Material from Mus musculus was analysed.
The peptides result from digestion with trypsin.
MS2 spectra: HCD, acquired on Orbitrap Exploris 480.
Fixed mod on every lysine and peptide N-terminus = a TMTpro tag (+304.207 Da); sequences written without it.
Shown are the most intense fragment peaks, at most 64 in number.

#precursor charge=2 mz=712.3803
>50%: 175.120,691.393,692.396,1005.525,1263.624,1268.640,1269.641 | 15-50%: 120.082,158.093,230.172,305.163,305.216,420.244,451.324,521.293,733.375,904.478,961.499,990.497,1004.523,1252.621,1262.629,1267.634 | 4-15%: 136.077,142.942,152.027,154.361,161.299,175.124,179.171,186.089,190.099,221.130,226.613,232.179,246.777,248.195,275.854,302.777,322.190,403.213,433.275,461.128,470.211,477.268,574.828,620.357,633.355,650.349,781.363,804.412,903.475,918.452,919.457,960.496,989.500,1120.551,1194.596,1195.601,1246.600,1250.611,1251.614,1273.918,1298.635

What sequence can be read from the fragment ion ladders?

At charge 2+, a precursor m/z of 712.3803 gives a neutral mass of 1422.746 Da.

Beginning at water plus a proton (19.018), read the y ions from the C-terminus:
y1 175.120: +156.102 = R
y2 322.190: +147.070 = F
y? 620.357: +298.167 = a gap, left open
y? 691.393: +71.036 = A
y? 903.475: +212.082 = perhaps D + P (order unknown)
y? 1004.523: +101.048 = T
Step from the final y ion to the whole peptide (MH+): 419.23 = D with the terminal +304.21

b series, N-terminal end first, starting from the mass of a proton (1.007):
b1 420.244: +419.237 = D with the terminal +304.21
b2 521.293: +101.049 = T
b4 733.375: +212.082 = perhaps D + P (order unknown)
b5 804.412: +71.037 = A
b6 918.452: +114.040 = N
b7 989.500: +71.048 = A
Going from the last b ion to the whole peptide (MH+ minus water): 416.24 = a gap, left open

From b 989.500, y 322.190 and the neutral mass: 113.07 = L/I

These singly charged ions give only part of the sequence: DT(212.082 Da)ANALFR. L = Leu or Ile.

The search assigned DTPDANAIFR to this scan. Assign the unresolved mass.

The gap of 212.082 is PD, calculated 212.080.
Total: 1422.743 Da calculated, 1422.746 Da from the precursor.

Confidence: high, 90%
Marked peaks:
y1+: 175.120
y2+: 322.190
y5+: 620.357
y6+: 691.393
y8+: 903.475
y9+: 1004.523
b1+: 420.244
b2+: 521.293
b4+: 733.375
b5+: 804.412
b6+: 918.452
b7+: 989.500
y1-NH3+: 158.093
y2-NH3+: 305.163
a7+: 961.499
F immonium: 120.082
cleaved tag: 305.216
b6+ M+1: 919.457